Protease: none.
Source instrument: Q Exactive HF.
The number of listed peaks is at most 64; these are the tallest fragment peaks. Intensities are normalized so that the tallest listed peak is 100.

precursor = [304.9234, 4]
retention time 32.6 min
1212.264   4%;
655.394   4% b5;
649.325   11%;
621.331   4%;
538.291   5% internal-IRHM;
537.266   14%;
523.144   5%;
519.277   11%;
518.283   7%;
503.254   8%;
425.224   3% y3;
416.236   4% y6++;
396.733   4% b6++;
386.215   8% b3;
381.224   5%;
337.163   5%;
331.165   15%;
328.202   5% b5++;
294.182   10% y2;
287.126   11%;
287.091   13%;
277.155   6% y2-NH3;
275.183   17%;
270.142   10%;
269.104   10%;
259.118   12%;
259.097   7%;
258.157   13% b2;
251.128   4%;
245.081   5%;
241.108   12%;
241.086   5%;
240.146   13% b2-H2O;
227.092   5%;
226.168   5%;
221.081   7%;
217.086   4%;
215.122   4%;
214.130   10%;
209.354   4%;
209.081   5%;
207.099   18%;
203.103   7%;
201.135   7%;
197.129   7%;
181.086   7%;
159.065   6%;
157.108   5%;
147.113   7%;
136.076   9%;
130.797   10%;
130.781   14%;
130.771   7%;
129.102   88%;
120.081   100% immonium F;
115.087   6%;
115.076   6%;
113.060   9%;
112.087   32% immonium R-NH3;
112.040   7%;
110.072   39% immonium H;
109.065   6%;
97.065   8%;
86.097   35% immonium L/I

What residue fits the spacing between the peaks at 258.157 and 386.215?
Between the peaks lies a gap of 128.058, matching glutamine (Q), for which the residue mass is 128.059.

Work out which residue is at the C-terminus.
That is phenylalanine (F).

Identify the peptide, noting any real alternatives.
RTQIRHMKF - secure, 99%

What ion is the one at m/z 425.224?
The ion at m/z 425.224 is y3, corresponding to the last 3 residues (MKF), charge 1+.

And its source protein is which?
Chromobox protein homolog 6 (CBX6, O95503), residues 221 to 229.